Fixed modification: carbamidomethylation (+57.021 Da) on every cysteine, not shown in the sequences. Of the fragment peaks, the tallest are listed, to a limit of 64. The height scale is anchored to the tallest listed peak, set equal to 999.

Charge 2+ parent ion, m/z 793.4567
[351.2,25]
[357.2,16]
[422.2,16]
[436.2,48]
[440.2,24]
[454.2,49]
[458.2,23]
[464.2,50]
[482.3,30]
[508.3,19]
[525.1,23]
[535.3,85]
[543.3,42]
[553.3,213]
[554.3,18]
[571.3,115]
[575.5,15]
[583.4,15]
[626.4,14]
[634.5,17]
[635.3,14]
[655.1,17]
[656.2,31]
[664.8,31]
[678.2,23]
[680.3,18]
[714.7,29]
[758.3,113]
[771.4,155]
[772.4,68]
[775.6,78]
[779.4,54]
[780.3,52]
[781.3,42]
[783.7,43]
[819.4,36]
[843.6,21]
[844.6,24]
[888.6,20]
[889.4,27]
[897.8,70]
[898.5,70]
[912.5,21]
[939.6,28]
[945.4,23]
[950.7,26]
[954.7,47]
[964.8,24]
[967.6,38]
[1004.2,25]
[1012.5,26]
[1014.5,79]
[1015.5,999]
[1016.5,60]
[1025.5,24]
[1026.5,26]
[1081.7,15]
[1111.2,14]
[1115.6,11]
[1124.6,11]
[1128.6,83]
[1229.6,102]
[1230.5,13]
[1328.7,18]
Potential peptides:
1. ASVVTLPVYLNFTR[Label:13C(6)] - almost certain
Elemental formula: C68[13C]6H118N18O20
Bond coverage: 6 of 13
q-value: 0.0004
Neutral mass: 1584.899 Da
Explained peaks: 1015.5 = y8 | 553.3 = b6-H2O | 571.3 = b6 | 758.3 = y13++ | 1229.6 = y10 | 1128.6 = y9 | 1016.5 = y8 iso1 | 819.4 = y6 | 664.8 = y11++ | 1025.5 = b10-H2O | 440.2 = b5-H2O | 458.2 = b5 | 912.5 = b9-H2O | 554.3 = b6-H2O iso1 | 1230.5 = y10 iso1

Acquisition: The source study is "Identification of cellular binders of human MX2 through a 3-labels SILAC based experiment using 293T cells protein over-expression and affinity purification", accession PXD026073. Origin (species): Homo sapiens. Conditions of this sample: strain: 293T; material: cell lysate; extract: streptavidin affinity purification. Peptides were generated by digestion with trypsin. Acquisition was done on LTQ Orbitrap Velos. Low-resolution MS/MS; allow 0.5 m/z on fragment masses.